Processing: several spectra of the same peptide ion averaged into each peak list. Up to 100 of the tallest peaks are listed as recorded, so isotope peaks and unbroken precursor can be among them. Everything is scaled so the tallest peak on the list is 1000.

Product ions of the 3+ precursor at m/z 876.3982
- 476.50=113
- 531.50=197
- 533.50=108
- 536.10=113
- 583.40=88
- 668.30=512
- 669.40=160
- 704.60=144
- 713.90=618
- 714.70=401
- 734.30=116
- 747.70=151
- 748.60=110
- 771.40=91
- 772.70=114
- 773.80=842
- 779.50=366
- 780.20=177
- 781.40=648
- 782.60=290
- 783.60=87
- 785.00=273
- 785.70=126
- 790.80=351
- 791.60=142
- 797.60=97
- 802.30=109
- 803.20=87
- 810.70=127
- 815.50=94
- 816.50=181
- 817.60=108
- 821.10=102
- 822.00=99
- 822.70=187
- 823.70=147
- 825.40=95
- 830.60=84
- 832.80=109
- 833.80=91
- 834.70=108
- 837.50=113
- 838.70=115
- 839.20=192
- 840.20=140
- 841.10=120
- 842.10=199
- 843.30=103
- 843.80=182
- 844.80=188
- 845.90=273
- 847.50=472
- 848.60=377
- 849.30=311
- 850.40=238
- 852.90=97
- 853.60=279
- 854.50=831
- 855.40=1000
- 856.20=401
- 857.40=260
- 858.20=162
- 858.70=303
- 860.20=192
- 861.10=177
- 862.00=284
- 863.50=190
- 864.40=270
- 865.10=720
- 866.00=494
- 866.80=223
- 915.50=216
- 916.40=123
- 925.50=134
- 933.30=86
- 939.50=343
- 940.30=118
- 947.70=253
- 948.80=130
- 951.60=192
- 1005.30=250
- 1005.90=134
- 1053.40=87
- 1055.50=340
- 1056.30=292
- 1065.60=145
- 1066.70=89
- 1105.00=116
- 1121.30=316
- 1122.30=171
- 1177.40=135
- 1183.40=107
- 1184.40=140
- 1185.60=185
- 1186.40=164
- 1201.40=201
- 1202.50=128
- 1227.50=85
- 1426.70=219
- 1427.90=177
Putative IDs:
1. C(cam)PEMTDQAHMPYTNAVIHEVQR - very high, 99%
Molecular formula: C110H171N33O36S3 | Calculated monoisotopic mass: 2626.1727 Da | Bond coverage: 12 of 21 | Residues whose order the peaks leave open: C1-P2, Q7-A8, P11-T13, A15-V16, H18-R22
Peak labels:
668.30 → y5
781.40 → y6
951.60 → y8
1065.60 → y9
1426.70 → y12
713.90 → y12 2+
779.50 → y13 2+
947.70 → y16 2+
1005.30 → y17 2+
1055.50 → y18 2+
1121.30 → y19 2+
1185.60 → y20 2+
790.80 → y20 3+
734.30 → b6
933.30 → b8
1201.40 → b10
1183.40 → b10-H2O
1184.40 → b10-NH3
476.50 → y12 3+ or y8 2+
669.40 → y5 isotope
782.60 → y6 isotope
1066.70 → y9 isotope
1202.50 → b10 isotope

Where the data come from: The sample comes from Rattus norvegicus. Precursor fragmentation: CID. Expect fragment mass errors of up to 0.5 m/z.